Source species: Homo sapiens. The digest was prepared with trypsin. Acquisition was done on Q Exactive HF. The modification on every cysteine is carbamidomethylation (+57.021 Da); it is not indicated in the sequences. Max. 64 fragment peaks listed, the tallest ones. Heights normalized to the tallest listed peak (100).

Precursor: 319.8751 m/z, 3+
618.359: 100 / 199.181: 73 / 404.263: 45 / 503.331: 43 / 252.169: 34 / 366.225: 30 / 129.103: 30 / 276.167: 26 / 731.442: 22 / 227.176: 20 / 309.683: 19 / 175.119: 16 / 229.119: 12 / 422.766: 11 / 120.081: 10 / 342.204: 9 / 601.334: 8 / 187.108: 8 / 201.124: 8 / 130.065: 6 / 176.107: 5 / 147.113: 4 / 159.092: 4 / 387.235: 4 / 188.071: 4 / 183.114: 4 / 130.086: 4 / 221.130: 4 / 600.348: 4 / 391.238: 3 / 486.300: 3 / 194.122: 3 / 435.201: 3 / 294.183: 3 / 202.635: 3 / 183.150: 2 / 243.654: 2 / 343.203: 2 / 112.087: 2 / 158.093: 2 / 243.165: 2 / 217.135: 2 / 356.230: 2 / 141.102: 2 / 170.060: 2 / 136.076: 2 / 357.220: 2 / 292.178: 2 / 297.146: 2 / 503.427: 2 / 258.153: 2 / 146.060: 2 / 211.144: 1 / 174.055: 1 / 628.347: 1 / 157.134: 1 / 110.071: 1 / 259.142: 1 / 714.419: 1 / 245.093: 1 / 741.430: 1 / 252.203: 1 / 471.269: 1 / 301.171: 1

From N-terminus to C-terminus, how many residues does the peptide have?
Residue count: 8.

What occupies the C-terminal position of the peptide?
Residue: arginine (R).

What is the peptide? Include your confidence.
ILLDVKTR (prob. 0.99)

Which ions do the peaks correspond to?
{"y1": 175.119, "y2": 276.167, "y3": 404.263, "y3++": 202.635, "y4": 503.331, "y4++": 252.169, "y5": 618.359, "y5++": 309.683, "y6": 731.442, "y6++": 366.225, "y7++": 422.766, "b2": 227.176, "y1-NH3": 158.093, "y2-NH3": 259.142, "y3-NH3": 387.235, "y3-NH3++": 194.122, "y4-NH3": 486.300, "y4-H2O++": 243.165, "y4-NH3++": 243.654, "y5-H2O": 600.348, "y5-NH3": 601.334, "y5-NH3++": 301.171, "y6-NH3": 714.419, "y6-H2O++": 357.220, "a2": 199.181, "internal LD-CO": 201.124, "internal LD": 229.119, "internal LLD": 342.204, "immonium R-NH3": 112.087}

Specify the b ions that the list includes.
b2.

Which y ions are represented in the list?
y1, y2, y3, y4, y5, y6 and y7.